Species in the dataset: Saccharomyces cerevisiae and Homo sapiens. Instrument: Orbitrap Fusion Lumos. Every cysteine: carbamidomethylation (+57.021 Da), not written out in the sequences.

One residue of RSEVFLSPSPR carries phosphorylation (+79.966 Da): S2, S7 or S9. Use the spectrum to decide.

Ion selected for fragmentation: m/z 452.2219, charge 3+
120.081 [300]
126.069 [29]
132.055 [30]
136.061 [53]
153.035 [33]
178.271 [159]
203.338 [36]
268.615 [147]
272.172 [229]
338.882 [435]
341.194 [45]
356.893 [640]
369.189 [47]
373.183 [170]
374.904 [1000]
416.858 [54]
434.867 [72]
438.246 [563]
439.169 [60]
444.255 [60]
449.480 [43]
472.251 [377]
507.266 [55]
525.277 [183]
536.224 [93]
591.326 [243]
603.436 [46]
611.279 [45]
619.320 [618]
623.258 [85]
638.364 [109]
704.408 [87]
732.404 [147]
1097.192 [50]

It sits on S9: RSEVFLSPS(+79.97)PR. Checked against y4(2+) at 268.615, y3 at 439.169 and y4 at 536.224: S9 fits, no fit for S7. For b3 at 373.183, b4 at 472.251 and b5 at 619.320, S9 gives a match and placement on S2 gives none.

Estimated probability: 0.99
Assigned peaks: 272.172: y2, 439.169: y3, 536.224: y4, 268.615: y4(2+), 623.258: y5, 373.183: b3, 472.251: b4, 619.320: b5, 732.404: b6, 341.194: y3-H3PO4, 438.246: y4-H3PO4, 525.277: y5-H3PO4, 638.364: y6-H3PO4, 444.255: a4, 591.326: a5, 704.408: a6, 120.081: imm(F)